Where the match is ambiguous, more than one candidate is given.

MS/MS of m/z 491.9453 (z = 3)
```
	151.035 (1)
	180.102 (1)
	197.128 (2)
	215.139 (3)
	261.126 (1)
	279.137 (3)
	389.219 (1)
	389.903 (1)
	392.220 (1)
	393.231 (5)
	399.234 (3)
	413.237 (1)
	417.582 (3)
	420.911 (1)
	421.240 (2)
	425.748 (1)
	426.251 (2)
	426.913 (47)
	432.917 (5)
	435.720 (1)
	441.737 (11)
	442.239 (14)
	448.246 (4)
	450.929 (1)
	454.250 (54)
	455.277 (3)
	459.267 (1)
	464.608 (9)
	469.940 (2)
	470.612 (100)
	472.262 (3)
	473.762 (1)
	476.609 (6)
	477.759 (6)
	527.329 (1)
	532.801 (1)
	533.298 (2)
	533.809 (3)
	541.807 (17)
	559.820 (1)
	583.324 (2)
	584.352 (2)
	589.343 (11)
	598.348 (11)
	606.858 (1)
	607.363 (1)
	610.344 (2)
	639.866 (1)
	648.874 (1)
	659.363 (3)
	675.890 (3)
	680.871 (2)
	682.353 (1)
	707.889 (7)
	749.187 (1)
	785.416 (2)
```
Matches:
  RPRLTSNEKLM(+15.99)L | 90%
PTMs: oxidation on M11
Molecular formula: C62H112N20O19S
Mass error: +0.5 ppm
Matched intensity: 44%
Backbone bonds with an ion: 5 of 11
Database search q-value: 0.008
Source protein: Trafficking protein particle complex subunit 4 (TRAPPC4, Q9Y296)
Residues: 100-111
Taxon: Homo sapiens
Precursor neutral mass: 1472.814 Da
Order not shown by the fragments: P2-N7, M11-L12
Ions assigned:
y2-64: 215.139
y2-18: 261.126
y2: 279.137
y3: 392.220
b3-17: 393.231
b7^2: 413.237
p-64^3: 470.612
b8^2: 477.759
b9-18^2: 532.801
b9-17^2: 533.298
b9^2: 541.807
b10-18^2: 589.343
b10^2: 598.348
b5-17: 607.363
y11^2: 659.363

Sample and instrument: Origin (species): Homo sapiens. Recorded for this sample: extract: HLA ligand immunoaffinity purification; method: Orbitrap Fusion Lumos DDA. Enzyme: none (no digestion step). MS2 fragmentation method: CID.